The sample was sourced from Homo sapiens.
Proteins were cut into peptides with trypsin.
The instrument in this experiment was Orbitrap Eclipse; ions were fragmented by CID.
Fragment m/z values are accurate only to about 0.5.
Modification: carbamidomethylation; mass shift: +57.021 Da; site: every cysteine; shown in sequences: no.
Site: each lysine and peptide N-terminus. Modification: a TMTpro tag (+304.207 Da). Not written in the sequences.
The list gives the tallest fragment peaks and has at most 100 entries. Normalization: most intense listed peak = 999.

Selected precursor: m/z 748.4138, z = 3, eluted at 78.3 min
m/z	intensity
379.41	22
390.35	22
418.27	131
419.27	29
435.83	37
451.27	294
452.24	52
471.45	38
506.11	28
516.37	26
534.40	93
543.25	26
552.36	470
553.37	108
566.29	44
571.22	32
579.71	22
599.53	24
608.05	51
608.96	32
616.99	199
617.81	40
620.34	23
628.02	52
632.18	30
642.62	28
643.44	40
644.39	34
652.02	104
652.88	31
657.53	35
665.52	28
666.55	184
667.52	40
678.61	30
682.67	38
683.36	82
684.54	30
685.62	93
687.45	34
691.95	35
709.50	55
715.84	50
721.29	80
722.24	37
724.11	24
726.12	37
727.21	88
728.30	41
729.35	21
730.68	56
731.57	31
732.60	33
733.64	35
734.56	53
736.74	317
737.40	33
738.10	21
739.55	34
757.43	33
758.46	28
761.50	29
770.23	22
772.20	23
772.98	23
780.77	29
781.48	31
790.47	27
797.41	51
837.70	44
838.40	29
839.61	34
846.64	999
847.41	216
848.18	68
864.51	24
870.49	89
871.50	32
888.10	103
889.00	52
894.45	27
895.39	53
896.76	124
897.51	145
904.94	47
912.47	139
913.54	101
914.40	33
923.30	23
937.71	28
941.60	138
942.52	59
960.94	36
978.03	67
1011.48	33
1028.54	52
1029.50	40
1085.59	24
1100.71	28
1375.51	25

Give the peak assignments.
y(1) +K = 451.27; y(2) +T = 552.36; y(3) +M = 683.36; y(4) +N = 797.41; y(5) +D = 912.47; y(6) +V = 1011.48; y(9)++ +SGM[Oxidation] = 652.02; b(1) +I = 418.27; b(4) +PEL = 757.43; b(5) +L = 870.49; b(6) +A = 941.60; b(7) +S = 1028.54; b(8) +G = 1085.59; b(9)++ +M[Oxidation] = 616.99; b(10)++ +V = 666.55; b(13)++ +DNM = 846.64; b(14)++ +T = 896.76; y(5)-H2O = 894.45; y(5)-NH3 = 895.39; b(14)-H2O++ = 888.10; b(8)-H2O++ or y(2)-H2O = 534.40; b(1) M+1 = 419.27; y(1) M+1 = 452.24; y(2) M+1 = 553.37; y(3) M+1 = 684.54; b(5) M+1 = 871.50; b(6) M+1 = 942.52; b(7) M+1 = 1029.50

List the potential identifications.
IPELLASGM[Oxidation]VDNMTK
Confidence: 0.99
Could also be: n/a

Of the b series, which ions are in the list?
b1, b4, b5, b6, b7, b8, b9, b10, b13 and b14.

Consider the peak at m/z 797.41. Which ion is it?
The peak at m/z 797.41 is the ion y(4), which here means the last 4 residues (NMTK), charge 1+.